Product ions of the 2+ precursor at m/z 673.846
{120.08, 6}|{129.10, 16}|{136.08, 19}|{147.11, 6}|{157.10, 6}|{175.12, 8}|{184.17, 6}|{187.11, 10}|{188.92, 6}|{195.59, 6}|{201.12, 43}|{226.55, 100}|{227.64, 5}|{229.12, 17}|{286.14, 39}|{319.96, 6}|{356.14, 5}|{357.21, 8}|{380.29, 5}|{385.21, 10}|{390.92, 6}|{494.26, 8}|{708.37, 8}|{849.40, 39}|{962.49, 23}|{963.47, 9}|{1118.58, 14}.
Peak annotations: [(147.11, "y1 +K"), (494.26, "y4 +AFE"), (849.40, "y7 +PEE"), (962.49, "y8 +L"), (1118.58, "y10 +GV"), (229.12, "b2 +DL"), (286.14, "b3 +G"), (385.21, "b4 +V"), (129.10, "y1-H2O"), (201.12, "a2"), (357.21, "a4"), (157.10, "internal GV"), (356.14, "internal PEE"), (120.08, "Imm-F")]
Candidate: DLGVLPEEAFEK (99%)
Explained intensity: 55%
Cleavages seen: 6 of 11
Observed mass: 1345.677 Da

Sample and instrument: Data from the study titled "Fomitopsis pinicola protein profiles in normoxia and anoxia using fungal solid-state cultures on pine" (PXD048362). The sample under study is from Fomitopsis pinicola. Proteins run briefly into SDS-PAGE, excised as a single band, trypsin digested; peptides analysed by LC-MS/MS on an Orbitrap (Q-Exactive HF / Exploris 480). Digest: trypsin. Instrument = Orbitrap Exploris 480.